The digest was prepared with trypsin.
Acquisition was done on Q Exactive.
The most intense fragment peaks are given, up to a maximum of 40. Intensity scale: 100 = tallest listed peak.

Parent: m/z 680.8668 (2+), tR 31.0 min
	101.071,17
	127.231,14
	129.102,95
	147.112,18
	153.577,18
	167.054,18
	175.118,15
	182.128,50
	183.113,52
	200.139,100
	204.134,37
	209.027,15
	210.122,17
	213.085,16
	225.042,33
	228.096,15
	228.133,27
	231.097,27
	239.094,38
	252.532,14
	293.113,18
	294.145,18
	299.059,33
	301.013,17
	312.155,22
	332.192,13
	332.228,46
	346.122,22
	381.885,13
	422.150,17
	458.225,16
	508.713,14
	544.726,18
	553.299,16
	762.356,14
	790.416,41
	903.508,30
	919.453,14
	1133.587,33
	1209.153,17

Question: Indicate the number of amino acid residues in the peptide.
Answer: The peptide has 12 residues.

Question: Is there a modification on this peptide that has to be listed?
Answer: No, there is none to report.

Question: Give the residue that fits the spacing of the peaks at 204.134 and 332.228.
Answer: The spacing comes out at 128.094. That corresponds to lysine (K), residue mass 128.095.

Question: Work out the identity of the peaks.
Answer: y1+ +K (147.112), y2+ +G (204.134), y3+ +K (332.228), y7+ (790.416), y8+ +L (903.508), y10+ +TE (1133.587), b2+ +QV (228.133), b4+ +TE (458.225), y1-H2O+ (129.102), b2-H2O+ (210.122), b3-NH3+ (312.155), b5-H2O+ (553.299), a1+ (101.071), a2+ (200.139), internal TED (346.122)

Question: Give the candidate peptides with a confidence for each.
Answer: QVTELTEDIKGK
Certainty: almost certain
Runners-up: n/a

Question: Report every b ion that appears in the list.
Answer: b2 and b4.

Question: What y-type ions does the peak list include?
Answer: y1, y2, y3, y7, y8 and y10.

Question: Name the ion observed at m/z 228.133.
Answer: Assignment for m/z 228.133: b2+, i.e. the first 2 residues (QV), charge 1+.

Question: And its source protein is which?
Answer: Hypoxanthine phosphoribosyltransferase (hpt, A0A0K2GBF0), residues 81 to 92.